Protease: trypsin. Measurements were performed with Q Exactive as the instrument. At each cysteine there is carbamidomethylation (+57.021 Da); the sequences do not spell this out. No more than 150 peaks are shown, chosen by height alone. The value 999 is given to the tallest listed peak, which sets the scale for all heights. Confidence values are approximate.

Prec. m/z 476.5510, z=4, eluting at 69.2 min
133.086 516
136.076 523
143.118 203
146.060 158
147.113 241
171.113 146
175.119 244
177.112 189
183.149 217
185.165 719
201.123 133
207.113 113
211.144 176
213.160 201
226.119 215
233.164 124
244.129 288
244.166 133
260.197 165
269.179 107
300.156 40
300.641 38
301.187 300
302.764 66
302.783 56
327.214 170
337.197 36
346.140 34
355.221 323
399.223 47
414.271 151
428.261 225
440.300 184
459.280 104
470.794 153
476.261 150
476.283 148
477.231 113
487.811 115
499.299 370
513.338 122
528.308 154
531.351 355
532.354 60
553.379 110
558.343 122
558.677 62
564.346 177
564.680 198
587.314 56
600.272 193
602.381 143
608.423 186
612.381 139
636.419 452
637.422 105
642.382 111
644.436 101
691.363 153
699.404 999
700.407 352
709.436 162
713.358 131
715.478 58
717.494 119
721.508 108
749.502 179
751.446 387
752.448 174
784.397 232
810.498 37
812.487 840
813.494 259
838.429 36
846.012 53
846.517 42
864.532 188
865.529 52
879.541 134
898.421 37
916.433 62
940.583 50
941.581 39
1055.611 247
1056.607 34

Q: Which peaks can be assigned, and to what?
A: 147.113 (y1), 244.166 (y2), 301.187 (y3), 414.271 (y4), 513.338 (y5), 642.382 (y6), 699.404 (y7), 812.487 (y8), 940.583 (y9), 470.794 (y9(2+)), 1055.611 (y10), 528.308 (y10(2+)), 810.498 (y15(2+)), 846.012 (y16(2+)), 564.346 (y16(3+)), 213.160 (b2), 749.502 (b7), 185.165 (a2), 721.508 (a7), 300.156 (int(IGE)), 327.214 (int(AVR)), 399.223 (int(IGEV)), 440.300 (int(LAVR)), 564.680 (y16(3+) M+1), 700.407 (y7 M+1), 813.494 (y8 M+1), 846.517 (y16(2+) M+1), 941.581 (y9 M+1), 1056.607 (y10 M+1)

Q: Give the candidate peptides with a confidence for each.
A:
  VLAVRIPVDKIGEVIGPK 99%

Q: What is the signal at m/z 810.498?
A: The peak at m/z 810.498 is the ion y15(2+), which here means the last 15 residues (VRIPVDKIGEVIGPK), charge 2+.

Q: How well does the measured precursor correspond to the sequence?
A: The theoretical value, m/z 476.5489, yields a relative error of +4.3 ppm.

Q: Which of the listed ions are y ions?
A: y1, y2, y3, y4, y5, y6, y7, y8, y9, y10, y15 and y16.